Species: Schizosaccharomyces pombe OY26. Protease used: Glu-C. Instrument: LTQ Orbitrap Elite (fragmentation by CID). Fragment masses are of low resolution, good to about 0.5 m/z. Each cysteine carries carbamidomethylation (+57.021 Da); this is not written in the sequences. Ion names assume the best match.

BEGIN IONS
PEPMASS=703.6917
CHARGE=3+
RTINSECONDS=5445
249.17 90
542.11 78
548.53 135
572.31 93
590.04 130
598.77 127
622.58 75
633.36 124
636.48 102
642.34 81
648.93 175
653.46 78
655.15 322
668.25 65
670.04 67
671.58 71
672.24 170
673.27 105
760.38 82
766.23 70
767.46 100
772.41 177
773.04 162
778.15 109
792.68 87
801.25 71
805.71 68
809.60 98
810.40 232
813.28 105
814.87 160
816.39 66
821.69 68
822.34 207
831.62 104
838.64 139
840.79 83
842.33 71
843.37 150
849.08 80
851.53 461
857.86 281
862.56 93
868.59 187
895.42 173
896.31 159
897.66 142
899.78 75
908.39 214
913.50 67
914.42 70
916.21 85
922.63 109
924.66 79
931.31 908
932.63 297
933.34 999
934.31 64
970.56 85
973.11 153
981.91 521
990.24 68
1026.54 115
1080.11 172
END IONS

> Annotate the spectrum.
249.17 = y_2, 548.53 = b_10 2+, 590.04 = b_11-H2O 2+, 598.77 = b_11 2+, 642.34 = y_11 2+, 655.15 = b_6, 772.41 = b_14 2+, 816.39 = y_7, 822.34 = b_15 2+, 857.86 = b_16 2+, 895.42 = y_8-H2O, 913.50 = y_8, 931.31 = b_17 2+, 981.91 = b_18 2+

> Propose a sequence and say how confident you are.
  IIANDQGNRITPSYVAFTE: 0.99

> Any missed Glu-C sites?
Zero.

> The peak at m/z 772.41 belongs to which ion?
Ion: b_14 2+. m/z: 772.41. Corresponds to the first 14 residues (IIANDQGNRITPSY), charge 2+.